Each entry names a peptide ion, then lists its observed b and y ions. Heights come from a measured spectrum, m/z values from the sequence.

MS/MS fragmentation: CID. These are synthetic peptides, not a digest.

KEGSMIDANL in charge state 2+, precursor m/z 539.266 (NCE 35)
246.145 21 <y2>;
258.145 3 <b2>;
267.123 1 <b5^2>;
315.166 3 <b3>;
317.182 7 <y3>;
323.665 2 <b6^2>;
381.179 2 <b7^2>;
402.198 10 <b4>;
416.697 11 <b8^2>;
432.209 40 <y4>;
473.719 57 <b9^2>;
533.239 4 <b5>;
545.293 8 <y5>;
646.323 100 <b6>;
676.333 6 <y6>;
761.350 30 <b7>;
763.365 2 <y7>;
820.387 6 <y8>;
832.387 55 <b8>;
946.430 51 <b9>;
949.430 10 <y9>

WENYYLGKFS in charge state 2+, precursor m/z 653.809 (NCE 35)
253.118 16 <y2>;
276.163 1 <y5^2>;
316.129 24 <b2>;
381.213 8 <y3>;
430.172 7 <b3>;
438.235 52 <y4>;
439.226 10 <y7^2>;
496.248 3 <y8^2>;
527.753 5 <b8^2>;
551.319 37 <y5>;
560.769 3 <y9^2>;
593.235 49 <b4>;
601.287 100 <b9^2>;
714.382 44 <y6>;
756.299 16 <b5>;
869.383 25 <b6>;
877.445 19 <y7>;
926.404 8 <b7>;
991.488 52 <y8>;
1054.499 41 <b8>;
1120.531 5 <y9>;
1201.568 2 <b9>

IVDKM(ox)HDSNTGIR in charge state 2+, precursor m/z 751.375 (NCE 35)
288.203 1 <y2>;
328.187 6 <b3>;
345.224 4 <y3>;
428.205 2 <b7^2>;
446.272 10 <y4>;
450.220 9 <y8^2>;
456.282 16 <b4>;
523.738 8 <y9^2>;
560.315 7 <y5>;
579.266 7 <b10^2>;
587.785 63 <y10^2>;
603.317 17 <b5>;
645.299 63 <y11^2>;
647.347 100 <y6>;
694.833 10 <y12^2>;
740.376 11 <b6>;
762.374 33 <y7>;
855.403 51 <b7>;
899.433 75 <y8>;
942.435 1 <b8>;
1046.468 46 <y9>;
1056.478 4 <b9>;
1157.526 3 <b10>;
1174.563 3 <y10>;
1289.590 4 <y11>;
1327.631 6 <b12>;
1388.659 1 <y12>

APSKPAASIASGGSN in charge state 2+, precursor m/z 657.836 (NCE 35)
220.093 6 <y2>;
256.129 5 <b3>;
277.114 4 <y3>;
312.179 1 <b7^2>;
334.136 10 <y4>;
384.224 19 <b4>;
412.237 2 <b9^2>;
421.168 35 <y5>;
447.756 2 <b10^2>;
481.277 3 <b5>;
491.272 6 <b11^2>;
492.205 44 <y6>;
519.783 3 <b12^2>;
530.275 3 <y12^2>;
548.293 10 <b13^2>;
552.314 20 <b6>;
573.791 13 <y13^2>;
591.809 37 <b14^2>;
605.289 18 <y7>;
622.318 27 <y14^2>;
623.351 39 <b7>;
692.321 22 <y8>;
710.383 24 <b8>;
763.358 8 <y9>;
823.467 87 <b9>;
834.395 2 <y10>;
894.504 100 <b10>;
931.448 50 <y11>;
981.536 49 <b11>;
1038.558 19 <b12>;
1059.543 8 <y12>;
1095.579 21 <b13>;
1146.575 10 <y13>;
1182.611 8 <b14>;
1243.628 1 <y14>

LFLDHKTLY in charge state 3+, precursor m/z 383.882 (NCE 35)
182.081 4 <y1>;
261.160 11 <b2>;
295.165 1 <y2>;
313.668 1 <b5^2>;
331.187 6 <y5^2>;
374.244 1 <b3>;
377.716 7 <b6^2>;
388.701 1 <y6^2>;
396.213 1 <y3>;
428.240 2 <b7^2>;
445.243 100 <y7^2>;
484.782 6 <b8^2>;
489.271 1 <b4>;
518.777 63 <y8^2>;
524.308 2 <y4>;
626.330 1 <b5>;
661.367 1 <y5>;
754.425 1 <b6>;
776.394 1 <y6>;
855.472 1 <b7>

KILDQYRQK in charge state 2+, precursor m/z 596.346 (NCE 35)
242.186 2 <b2>;
275.171 2 <y2>;
297.672 1 <y4^2>;
355.270 4 <b3>;
361.701 2 <y5^2>;
381.213 1 <b6^2>;
419.214 2 <y6^2>;
431.272 5 <y3>;
459.264 1 <b7^2>;
470.297 33 <b4>;
475.756 24 <y7^2>;
523.293 17 <b8^2>;
532.298 100 <y8^2>;
722.394 43 <y5>;
761.419 3 <b6>;
837.421 19 <y6>;
917.520 6 <b7>;
950.505 31 <y7>;
1045.579 6 <b8>;
1063.589 12 <y8>